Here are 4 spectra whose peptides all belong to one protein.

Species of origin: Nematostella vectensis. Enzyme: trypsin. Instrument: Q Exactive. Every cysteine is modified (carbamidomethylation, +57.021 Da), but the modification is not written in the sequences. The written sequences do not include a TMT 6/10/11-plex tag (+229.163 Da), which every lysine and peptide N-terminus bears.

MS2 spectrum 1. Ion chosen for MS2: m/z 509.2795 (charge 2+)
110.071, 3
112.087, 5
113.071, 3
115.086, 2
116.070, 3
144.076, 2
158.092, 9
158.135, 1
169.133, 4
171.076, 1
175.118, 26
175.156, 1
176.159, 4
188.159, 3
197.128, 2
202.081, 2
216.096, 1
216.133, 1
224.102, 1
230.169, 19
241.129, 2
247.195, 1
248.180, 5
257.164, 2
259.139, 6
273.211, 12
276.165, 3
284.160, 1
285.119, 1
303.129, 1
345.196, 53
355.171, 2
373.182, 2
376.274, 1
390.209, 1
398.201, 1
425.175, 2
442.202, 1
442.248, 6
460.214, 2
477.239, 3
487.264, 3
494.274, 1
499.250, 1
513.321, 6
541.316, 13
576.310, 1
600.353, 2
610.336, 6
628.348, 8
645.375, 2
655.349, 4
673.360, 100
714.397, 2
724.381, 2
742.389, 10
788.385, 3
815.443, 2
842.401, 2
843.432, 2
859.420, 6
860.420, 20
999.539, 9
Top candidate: DPVSNTR
Probability correct: 99%
What each peak is: 112.09 [Imm-R-17], 158.09 [y(1)-17], 169.13 [internal PV-28], 175.12 [y(1)], 197.13 [internal PV], 202.08 [internal SN], 216.10 [internal NT], 230.17 [intact tag], 259.14 [y(2)-17], 276.17 [y(2)], 284.16 [internal PVS], 285.12 [internal SNT-18], 303.13 [internal SNT], 345.20 [b(1)], 373.18 [y(3)-17], 390.21 [y(3)], 398.20 [internal PVSN], 442.25 [b(2)], 460.21 [y(4)-17], 477.24 [y(4)], 499.25 [internal PVSNT], 513.32 [a(3)], 541.32 [b(3)], 576.31 [y(5)], 600.35 [a(4)], 610.34 [b(4)-18], 628.35 [b(4)], 655.35 [y(6)-18], 673.36 [y(6)], 714.40 [a(5)], 724.38 [b(5)-18], 742.39 [b(5)], 815.44 [a(6)], 843.43 [b(6)]

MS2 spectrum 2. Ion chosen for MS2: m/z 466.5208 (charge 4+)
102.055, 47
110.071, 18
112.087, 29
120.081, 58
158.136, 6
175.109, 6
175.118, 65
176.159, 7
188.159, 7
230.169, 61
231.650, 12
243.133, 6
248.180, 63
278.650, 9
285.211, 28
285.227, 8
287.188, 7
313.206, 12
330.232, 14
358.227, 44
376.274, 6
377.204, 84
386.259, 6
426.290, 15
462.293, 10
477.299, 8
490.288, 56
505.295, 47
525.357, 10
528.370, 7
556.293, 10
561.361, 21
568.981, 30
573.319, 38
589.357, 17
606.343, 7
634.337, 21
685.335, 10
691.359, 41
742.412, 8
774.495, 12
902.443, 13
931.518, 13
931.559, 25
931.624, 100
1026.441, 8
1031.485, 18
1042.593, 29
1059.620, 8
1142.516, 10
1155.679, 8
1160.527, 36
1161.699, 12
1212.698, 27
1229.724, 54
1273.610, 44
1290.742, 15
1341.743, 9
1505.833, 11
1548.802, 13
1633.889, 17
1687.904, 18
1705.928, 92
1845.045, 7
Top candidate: GAFEGIKENQRR
Probability correct: 99%
What each peak is: 102.06 [Imm-E], 112.09 [Imm-R-17], 120.08 [Imm-F], 175.12 [y(1)], 230.17 [intact tag], 278.65 [y(4)-17(2+)], 287.19 [b(1)], 313.21 [y(2)-18], 330.23 [a(2)], 358.23 [b(2)], 477.30 [a(3)], 505.30 [b(3)], 528.37 [internal GIK], 556.29 [y(4)-17], 573.32 [y(4)], 606.34 [a(4)], 634.34 [b(4)], 685.34 [y(5)-17], 691.36 [b(5)], 1042.59 [y(6)-17], 1059.62 [y(6)], 1155.68 [y(7)-17], 1161.70 [b(7)], 1212.70 [y(8)-17], 1229.72 [y(8)], 1290.74 [b(8)], 1341.74 [y(9)-17], 1505.83 [y(10)]

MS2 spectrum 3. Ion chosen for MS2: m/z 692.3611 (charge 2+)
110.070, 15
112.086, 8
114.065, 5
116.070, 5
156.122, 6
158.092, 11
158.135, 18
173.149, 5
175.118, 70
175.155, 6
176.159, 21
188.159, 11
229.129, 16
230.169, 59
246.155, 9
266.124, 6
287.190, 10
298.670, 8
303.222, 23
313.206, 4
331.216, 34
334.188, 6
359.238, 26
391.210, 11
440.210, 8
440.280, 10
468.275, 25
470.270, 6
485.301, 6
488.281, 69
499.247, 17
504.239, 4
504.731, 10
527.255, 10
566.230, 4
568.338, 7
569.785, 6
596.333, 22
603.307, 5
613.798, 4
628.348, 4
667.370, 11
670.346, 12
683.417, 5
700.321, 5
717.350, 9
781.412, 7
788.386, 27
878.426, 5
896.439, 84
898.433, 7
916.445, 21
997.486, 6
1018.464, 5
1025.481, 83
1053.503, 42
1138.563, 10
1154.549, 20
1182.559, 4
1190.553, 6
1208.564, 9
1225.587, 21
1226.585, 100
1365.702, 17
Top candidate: THQANDEIAR
Probability correct: 99%
What each peak is: 110.07 [Imm-H], 112.09 [Imm-R-17], 158.09 [y(1)-17], 175.12 [y(1)], 229.13 [y(2)-17], 230.17 [intact tag], 246.16 [y(2)], 266.12 [internal HQ], 303.22 [a(1)], 331.22 [b(1)], 359.24 [y(3)], 391.21 [b(5)(2+)], 440.21 [b(6)-17(2+)], 440.28 [a(2)], 468.28 [b(2)], 470.27 [y(4)-18], 488.28 [y(4)], 504.24 [b(7)-18(2+)], 504.73 [b(7)-17(2+)], 527.26 [y(9)(2+)], 568.34 [a(3)], 569.79 [b(8)(2+)], 596.33 [b(3)], 603.31 [y(5)], 667.37 [b(4)], 700.32 [y(6)-17], 717.35 [y(6)], 781.41 [b(5)], 788.39 [y(7)], 878.43 [b(6)-18], 896.44 [b(6)], 898.43 [y(8)-18], 916.45 [y(8)], 997.49 [a(7)], 1025.48 [b(7)], 1053.50 [y(9)], 1138.56 [b(8)]

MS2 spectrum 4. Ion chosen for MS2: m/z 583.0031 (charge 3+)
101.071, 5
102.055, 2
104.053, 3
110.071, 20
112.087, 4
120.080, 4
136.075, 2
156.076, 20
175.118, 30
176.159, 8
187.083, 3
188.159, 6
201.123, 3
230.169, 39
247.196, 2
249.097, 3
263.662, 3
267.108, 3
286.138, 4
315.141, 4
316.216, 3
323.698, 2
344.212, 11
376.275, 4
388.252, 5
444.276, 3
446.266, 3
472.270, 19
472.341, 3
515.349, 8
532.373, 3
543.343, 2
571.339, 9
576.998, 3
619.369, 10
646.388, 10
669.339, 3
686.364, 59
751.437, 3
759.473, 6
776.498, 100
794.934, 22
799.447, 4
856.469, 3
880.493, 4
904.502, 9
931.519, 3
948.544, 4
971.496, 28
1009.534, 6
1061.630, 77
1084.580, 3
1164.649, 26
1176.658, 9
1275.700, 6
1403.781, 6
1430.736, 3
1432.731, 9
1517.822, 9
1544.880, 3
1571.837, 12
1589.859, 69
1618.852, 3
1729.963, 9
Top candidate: NQVDLGDLMKR
Probability correct: 99%
What each peak is: 101.07 [Imm-Q], 104.05 [Imm-M], 112.09 [Imm-R-17], 175.12 [y(1)], 230.17 [intact tag], 286.14 [internal DLG], 316.22 [a(1)], 323.70 [y(3)-17(2+)], 344.21 [b(1)], 444.28 [a(2)], 446.27 [y(5)(2+)], 472.27 [b(2)], 515.35 [y(2)-17], 532.37 [y(2)], 543.34 [a(3)], 571.34 [b(3)], 577.00 [prec-18(3+)], 646.39 [y(3)-17], 669.34 [b(4)-17], 686.36 [b(4)], 759.47 [y(4)-17], 776.50 [y(4)], 799.45 [b(5)], 856.47 [b(6)], 931.52 [y(6)-17], 948.54 [y(6)], 971.50 [b(7)], 1061.63 [y(7)], 1084.58 [b(8)], 1176.66 [y(8)], 1403.78 [y(10)]

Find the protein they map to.
Laminin subunit beta-1 (NEMVEDRAFT_v1g187372, A7S9X8).